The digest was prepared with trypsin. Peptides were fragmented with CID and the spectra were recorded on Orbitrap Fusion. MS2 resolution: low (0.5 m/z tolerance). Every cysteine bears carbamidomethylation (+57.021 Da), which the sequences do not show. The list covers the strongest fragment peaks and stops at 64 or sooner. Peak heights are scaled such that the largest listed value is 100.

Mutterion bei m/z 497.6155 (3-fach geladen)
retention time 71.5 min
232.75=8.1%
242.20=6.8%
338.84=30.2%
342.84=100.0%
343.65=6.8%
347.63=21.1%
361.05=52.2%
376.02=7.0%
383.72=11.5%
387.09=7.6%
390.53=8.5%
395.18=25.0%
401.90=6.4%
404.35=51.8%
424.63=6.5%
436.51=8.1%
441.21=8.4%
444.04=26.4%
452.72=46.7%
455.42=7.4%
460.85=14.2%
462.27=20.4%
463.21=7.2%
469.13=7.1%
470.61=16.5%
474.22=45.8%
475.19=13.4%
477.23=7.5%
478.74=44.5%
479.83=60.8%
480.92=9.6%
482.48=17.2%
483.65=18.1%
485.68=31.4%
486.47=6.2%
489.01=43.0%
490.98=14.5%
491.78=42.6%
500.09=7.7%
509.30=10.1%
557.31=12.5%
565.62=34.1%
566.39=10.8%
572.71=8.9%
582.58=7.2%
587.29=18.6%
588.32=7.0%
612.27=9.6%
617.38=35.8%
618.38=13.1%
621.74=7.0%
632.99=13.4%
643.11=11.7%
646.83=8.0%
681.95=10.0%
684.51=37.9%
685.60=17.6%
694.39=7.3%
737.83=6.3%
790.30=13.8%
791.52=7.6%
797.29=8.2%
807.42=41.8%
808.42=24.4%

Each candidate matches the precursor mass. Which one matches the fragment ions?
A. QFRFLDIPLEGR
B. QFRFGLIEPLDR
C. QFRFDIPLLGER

The peptide is QFRFDIPLLGER (C).

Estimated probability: 0.99
Fragment ions: 342.84 [y6++], 347.63 [b5++], 361.05 [y3], 395.18 [b6-H2O++], 404.35 [b6++], 452.72 [b7++], 474.22 [y4], 475.19 [y4 13C], 491.78 [precursor-H2O+++], 509.30 [b8++], 565.62 [b9++], 587.29 [y5], 588.32 [y5 13C], 681.95 [y11++], 684.51 [y6], 685.60 [y6 13C], 694.39 [b5], 807.42 [b6], 808.42 [b6 13C]